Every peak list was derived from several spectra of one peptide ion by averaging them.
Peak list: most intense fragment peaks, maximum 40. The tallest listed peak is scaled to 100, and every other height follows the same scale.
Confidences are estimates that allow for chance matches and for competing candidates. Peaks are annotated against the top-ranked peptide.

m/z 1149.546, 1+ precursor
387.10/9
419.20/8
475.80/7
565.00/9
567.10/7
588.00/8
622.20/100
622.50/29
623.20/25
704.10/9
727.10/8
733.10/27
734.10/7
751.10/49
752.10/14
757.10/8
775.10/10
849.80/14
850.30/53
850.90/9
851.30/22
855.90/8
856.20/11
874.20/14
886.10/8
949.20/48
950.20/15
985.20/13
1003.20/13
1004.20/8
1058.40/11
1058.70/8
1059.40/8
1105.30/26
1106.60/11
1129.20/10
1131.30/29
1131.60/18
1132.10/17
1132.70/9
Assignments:
mz,ion
565.00,y4
622.20,y5
751.10,y6
850.30,y7
949.20,y8
874.20,b8
1003.20,b9
387.10,y3-H2O
733.10,y6-H2O
567.10,b6-H2O
727.10,b7-H2O
856.20,b8-H2O
985.20,b9-H2O
1131.30,p-H2O
734.10,y6-H2O 13C
752.10,y6 13C
950.20,y8 13C
1004.20,b9 13C
Assignment: TVVVEGC[Carbamidomethyl]EEK
Probability: 99%
PTMs: carbamidomethylation on C7
Molecular formula: C47H80N12O19S
Explained intensity: 61%
Bond coverage: 7 of 9
Protein's organism: Escherichia coli
Order not shown by the fragments: T1-V2, C7-E8

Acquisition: Organism: Escherichia coli. Fragmentation = CID. MS2 resolution: low (0.5 m/z tolerance).